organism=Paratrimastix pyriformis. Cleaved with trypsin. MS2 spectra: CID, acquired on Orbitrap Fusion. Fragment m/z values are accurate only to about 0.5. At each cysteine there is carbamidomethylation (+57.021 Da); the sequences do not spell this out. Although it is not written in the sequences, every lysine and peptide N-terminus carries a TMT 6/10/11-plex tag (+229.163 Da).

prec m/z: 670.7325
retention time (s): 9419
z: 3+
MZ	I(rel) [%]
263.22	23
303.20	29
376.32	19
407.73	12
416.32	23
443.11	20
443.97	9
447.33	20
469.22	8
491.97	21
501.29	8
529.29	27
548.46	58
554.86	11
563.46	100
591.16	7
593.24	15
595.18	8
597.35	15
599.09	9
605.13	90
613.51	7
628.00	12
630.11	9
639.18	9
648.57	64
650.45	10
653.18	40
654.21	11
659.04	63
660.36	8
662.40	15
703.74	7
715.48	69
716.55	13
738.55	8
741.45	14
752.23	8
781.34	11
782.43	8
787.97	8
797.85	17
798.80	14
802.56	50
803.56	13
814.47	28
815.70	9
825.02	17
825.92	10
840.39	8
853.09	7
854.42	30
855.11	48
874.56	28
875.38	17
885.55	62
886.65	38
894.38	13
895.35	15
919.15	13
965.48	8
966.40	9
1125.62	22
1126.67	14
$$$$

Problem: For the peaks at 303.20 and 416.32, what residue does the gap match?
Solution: The peaks are 113.12 apart, matching leucine or isoleucine (L/I) with residue mass 113.08.

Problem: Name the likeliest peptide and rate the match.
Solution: SALVDVAPLLSGELLQR
Est. probability: 99%

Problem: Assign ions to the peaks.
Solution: y2 303.20; y3 416.32; b8^2 491.97; b3 501.29; y4 529.29; b9^2 548.46; y10^2 563.46; y11^2 599.09; b10^2 605.13; y12^2 or b11^2 648.57; y6 or b5 715.48; b13^2 741.45; y7 802.56; y7 isotope 803.56; b6 814.47; b15^2 854.42; b7 885.55; b7 isotope 886.65; y10 1125.62; y10 isotope 1126.67

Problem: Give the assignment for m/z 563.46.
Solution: The ion y10^2 gives the peak at m/z 563.46; it corresponds to the last 10 residues (PLLSGELLQR), charge 2+.

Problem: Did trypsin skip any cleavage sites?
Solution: Zero missed sites.

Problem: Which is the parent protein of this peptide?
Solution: Vacuolar protein sorting-associated protein 13 (PAPYR_157, A0ABQ8UWH6), residues 2121 to 2137.